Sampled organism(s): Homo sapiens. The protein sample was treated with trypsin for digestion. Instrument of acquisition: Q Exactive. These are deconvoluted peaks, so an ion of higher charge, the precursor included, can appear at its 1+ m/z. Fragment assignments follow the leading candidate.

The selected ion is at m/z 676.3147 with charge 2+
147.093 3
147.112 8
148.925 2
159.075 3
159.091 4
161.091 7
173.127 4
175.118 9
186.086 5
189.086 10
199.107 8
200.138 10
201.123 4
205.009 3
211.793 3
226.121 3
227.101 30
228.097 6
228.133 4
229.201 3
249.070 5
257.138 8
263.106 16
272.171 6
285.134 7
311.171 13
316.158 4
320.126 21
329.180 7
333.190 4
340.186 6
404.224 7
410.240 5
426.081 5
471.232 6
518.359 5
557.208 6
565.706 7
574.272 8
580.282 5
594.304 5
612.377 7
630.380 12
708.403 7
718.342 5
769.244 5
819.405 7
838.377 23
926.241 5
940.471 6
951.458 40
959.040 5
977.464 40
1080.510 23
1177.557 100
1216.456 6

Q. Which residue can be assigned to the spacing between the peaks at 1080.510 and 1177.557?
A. The spacing of 97.047 matches proline (P), whose residue mass is 97.053.

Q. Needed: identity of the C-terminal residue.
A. Lysine [K].

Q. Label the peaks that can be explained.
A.
147.112: y1 +K
594.304: y6
838.377: y8 +ED
951.458: y9 +L
1080.510: y10 +E
1177.557: y11 +P
580.282: y11-H2O++
340.186: int(PEL)

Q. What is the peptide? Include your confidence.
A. SSPELEDTATSSK [confident, 99%]

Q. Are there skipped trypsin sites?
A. None were missed.

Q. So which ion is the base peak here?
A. For m/z 1177.557, the assignment is y11: the last 11 residues (PELEDTATSSK), charge 1+.

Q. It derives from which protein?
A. Proliferation marker protein Ki-67 (MKI67, P46013), residues 2827 to 2839.

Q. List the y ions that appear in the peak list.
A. y1, y6, y8, y9, y10 and y11.